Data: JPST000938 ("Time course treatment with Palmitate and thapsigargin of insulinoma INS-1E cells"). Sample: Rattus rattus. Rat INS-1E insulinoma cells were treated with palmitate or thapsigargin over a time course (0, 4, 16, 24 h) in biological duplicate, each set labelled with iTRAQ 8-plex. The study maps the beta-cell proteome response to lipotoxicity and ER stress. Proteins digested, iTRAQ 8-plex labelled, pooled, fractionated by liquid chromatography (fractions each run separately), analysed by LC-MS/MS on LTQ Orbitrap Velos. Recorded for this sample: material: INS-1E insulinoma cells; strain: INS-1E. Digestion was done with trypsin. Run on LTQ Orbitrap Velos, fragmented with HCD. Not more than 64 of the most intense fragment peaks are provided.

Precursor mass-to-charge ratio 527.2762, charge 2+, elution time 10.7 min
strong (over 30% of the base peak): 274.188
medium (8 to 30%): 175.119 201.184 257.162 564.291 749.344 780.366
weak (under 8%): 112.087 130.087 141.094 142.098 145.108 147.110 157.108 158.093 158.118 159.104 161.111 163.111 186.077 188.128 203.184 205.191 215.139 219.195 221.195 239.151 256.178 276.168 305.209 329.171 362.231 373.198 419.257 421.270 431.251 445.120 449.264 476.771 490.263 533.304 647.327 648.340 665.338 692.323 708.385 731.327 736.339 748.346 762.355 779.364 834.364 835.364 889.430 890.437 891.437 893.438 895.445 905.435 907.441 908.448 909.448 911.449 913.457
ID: [iTRAQ8plex]-GSDTDVR
Certainty: 0.99
Monoisotopic mass: 1052.5405 Da
Error: -2.5 ppm
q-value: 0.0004
Protein match: Rho-associated protein kinase 2 (Rock2, Q62868)
Residues: 1051-1057
Neutral mass: 1052.538 Da
Order not fixed by the main ion series: none
Interpreted peaks: 112.087: immonium R-NH3, 157.108: y1-H2O, 158.093: y1-NH3, 175.119: y1, 256.178: y2-H2O, 257.162: y2-NH3, 274.188: y2, 305.209: cleaved tag, 362.231: b1, 421.270: a2, 431.251: b2-H2O, 449.264: b2, 490.263: y4, 564.291: b3, 647.327: b4-H2O, 648.340: b4-H2O isotope, 665.338: b4, 692.323: y6, 762.355: b5-H2O, 780.366: b5